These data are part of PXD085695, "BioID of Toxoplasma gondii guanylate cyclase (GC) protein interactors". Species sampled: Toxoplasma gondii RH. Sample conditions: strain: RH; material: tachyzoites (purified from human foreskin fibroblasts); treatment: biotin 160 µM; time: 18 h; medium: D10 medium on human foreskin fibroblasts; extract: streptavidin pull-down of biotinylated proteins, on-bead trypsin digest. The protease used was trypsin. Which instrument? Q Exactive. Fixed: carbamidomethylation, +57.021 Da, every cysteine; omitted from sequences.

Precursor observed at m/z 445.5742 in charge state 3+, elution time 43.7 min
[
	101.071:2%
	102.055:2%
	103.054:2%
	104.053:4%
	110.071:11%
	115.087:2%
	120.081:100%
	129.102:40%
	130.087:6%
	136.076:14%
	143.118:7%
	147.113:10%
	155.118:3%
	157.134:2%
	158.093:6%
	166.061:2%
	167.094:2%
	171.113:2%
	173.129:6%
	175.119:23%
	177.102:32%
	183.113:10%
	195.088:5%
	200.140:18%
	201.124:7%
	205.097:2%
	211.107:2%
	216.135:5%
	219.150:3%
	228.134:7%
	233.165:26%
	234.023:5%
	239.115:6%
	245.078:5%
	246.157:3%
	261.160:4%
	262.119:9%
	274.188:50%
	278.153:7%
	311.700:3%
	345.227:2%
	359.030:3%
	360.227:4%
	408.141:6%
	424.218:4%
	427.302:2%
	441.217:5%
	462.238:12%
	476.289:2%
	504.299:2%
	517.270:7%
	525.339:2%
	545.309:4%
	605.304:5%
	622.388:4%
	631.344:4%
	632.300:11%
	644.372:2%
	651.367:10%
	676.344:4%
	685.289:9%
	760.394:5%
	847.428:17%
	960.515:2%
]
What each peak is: F immonium 120.081, y2 274.188, a2 233.165, y1 175.119, int NL-28 200.140, y7 847.428, int FNLS 462.238, y5 632.300, int LS-18 183.113, int FN 262.119, y4 517.270, int LS 201.124, int NL 228.134, int LS-28 173.129, y1-17 158.093, y6 760.394, int SK 216.135, y7(2+) 424.218, b2 261.160, y8 960.515, Q immonium 101.071
Call: LFNLSKDQDVR (confident, 99%)
Cleavages seen: 8 of 10; Source protein: 40S ribosomal protein S6 (BN1205_008650, B9PVR5); Location: 144-154; Observed mass: 1333.701 Da; Residues whose order the peaks leave open: L1-F2, Q8-D9